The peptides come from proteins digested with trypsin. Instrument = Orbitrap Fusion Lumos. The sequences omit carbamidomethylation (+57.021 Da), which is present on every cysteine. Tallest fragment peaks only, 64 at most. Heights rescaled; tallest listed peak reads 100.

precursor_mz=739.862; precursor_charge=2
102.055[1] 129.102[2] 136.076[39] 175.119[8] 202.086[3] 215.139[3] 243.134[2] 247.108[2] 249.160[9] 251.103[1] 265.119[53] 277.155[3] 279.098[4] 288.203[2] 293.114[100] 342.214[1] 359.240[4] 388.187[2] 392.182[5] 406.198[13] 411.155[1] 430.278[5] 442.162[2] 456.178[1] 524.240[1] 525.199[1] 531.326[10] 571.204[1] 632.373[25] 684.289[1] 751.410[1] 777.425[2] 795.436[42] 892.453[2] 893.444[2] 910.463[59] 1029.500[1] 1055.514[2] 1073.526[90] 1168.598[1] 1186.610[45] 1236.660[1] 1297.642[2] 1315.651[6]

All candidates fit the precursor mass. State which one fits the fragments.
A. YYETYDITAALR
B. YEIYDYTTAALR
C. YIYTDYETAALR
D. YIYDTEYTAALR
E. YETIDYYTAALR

Answer: B
Totals of matched b and y ions: 7 for A, 14 for B, 7 for C, 7 for D and 8 for E.

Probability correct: 99%
Fragment ions:
b2 293.114
y9 1073.526
y8 910.463
a2 265.119
y10 1186.610
y7 795.436
imm(Y) 136.076
y6 632.373
b3 406.198
y5 531.326
int(IY-CO) 249.160
y1 175.119
y11 1315.651
int(IYD) 392.182
y4 430.278
y3 359.240
int(YD) 279.098
int(EI-CO) 215.139
int(IY) 277.155
y9-H2O 1055.514
y2 288.203
y8-H2O 892.453
y11-H2O 1297.642
int(EI) 243.134
y8-NH3 893.444
b3-H2O 388.187
int(YDY) 442.162
y7-H2O 777.425
y3-NH3 342.214
int(YD-CO) 251.103
b5 684.289
imm(E) 102.055
y10-H2O 1168.598